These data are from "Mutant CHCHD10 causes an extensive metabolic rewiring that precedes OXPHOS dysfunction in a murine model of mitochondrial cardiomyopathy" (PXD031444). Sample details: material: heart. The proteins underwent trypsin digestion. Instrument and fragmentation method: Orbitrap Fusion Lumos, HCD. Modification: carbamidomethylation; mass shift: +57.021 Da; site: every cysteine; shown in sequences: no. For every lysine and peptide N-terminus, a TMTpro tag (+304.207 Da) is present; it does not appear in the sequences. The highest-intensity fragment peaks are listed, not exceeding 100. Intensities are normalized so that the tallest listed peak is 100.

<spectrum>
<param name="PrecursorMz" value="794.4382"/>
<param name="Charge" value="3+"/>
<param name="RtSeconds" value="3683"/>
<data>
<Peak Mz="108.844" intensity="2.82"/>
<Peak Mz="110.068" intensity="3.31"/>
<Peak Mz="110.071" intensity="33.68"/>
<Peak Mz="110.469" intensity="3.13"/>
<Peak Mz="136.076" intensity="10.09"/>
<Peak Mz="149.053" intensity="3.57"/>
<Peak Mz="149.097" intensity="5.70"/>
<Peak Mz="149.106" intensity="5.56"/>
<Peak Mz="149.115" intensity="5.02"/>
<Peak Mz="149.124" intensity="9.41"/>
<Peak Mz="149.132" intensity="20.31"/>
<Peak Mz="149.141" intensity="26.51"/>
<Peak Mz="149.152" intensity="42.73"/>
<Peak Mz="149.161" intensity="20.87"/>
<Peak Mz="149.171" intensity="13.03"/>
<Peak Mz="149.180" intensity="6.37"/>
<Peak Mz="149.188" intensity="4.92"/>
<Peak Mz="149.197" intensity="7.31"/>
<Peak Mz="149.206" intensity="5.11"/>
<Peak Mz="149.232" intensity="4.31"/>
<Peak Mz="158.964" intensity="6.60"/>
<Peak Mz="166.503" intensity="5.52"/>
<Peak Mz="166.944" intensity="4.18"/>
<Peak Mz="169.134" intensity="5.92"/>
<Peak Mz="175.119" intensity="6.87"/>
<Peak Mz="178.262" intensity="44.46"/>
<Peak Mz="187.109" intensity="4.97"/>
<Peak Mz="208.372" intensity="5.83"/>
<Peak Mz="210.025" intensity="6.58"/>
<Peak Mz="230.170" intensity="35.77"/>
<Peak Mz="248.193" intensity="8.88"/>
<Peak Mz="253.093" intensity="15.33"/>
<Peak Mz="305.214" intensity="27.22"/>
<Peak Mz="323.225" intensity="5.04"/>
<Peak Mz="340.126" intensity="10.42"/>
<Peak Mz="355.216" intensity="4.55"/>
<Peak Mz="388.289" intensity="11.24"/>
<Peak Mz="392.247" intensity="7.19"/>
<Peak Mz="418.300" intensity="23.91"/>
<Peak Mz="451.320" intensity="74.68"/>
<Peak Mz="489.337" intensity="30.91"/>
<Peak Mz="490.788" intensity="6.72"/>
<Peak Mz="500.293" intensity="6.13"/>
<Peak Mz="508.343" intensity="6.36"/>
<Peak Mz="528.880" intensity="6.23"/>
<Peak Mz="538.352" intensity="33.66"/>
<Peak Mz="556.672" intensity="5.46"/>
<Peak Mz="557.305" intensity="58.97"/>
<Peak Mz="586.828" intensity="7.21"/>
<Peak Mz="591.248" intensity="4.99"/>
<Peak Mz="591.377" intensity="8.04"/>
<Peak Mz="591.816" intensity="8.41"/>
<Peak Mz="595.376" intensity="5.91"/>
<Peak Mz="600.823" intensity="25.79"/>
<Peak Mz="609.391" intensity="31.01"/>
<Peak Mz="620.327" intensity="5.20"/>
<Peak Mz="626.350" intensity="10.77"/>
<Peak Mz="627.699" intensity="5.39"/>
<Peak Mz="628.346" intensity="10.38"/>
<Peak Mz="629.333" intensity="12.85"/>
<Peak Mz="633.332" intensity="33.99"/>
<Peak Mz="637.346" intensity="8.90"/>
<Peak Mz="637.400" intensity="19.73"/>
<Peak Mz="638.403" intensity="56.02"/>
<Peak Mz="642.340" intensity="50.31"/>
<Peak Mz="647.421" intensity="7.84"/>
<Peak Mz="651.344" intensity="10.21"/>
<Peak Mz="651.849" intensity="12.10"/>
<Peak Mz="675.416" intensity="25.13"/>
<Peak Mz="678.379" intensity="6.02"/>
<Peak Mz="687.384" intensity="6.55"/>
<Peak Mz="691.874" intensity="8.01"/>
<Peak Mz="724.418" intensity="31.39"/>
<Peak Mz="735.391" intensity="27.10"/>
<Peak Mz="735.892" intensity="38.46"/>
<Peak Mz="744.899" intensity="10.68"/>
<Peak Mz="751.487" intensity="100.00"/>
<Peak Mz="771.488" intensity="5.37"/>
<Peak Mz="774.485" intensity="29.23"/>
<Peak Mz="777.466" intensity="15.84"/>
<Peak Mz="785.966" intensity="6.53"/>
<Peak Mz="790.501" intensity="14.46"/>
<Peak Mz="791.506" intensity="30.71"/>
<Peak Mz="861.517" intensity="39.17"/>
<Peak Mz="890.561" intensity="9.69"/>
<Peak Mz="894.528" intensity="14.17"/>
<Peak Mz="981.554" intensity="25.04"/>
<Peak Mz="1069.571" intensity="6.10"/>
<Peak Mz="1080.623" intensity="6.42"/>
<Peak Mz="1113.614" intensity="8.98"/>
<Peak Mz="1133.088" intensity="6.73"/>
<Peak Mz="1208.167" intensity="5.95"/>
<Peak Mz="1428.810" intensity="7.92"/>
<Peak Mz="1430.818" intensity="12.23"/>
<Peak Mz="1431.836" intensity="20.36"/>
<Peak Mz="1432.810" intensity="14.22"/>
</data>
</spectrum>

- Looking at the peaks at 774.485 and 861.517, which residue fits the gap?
  The gap amounts to 87.032; the matching residue is serine (S) at residue mass 87.032.

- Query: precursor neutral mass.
  The neutral mass is 2380.293 Da, from (m/z − 1.00728) × 3.

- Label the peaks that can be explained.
  110.071 = imm. H, 187.109 = int(VS), 253.093 = int(HD), 305.214 = whole tag, 340.126 = int(SHD), 418.300 = b1, 451.320 = y1, 489.337 = b2, 490.788 = b6-18^2, 538.352 = y2, 557.305 = b7^2, 591.377 = y3-18, 591.816 = b8-18^2, 600.823 = b8^2, 609.391 = y3, 642.340 = b9-18^2, 647.421 = a3, 651.344 = b9^2, 651.849 = b9^2 iso1, 675.416 = b3, 691.874 = b10-18^2, 724.418 = y4, 735.391 = b11-18^2, 735.892 = b11-18^2 iso1, 774.485 = b4, 861.517 = b5, 894.528 = y6, 981.554 = y7, 1080.623 = y8, 1113.614 = b7

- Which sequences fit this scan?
  1. LAWVSHDSTVSVADASK | 0.99

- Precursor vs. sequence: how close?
  The calculated m/z equals 794.4367; accordingly, the error equals +1.8 ppm.

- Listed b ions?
  b1, b2, b3, b4, b5, b7, b8 and b9.

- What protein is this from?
  Actin-related protein 2/3 complex subunit 1A (Arpc1a, Q9R0Q6), residues 219 to 235.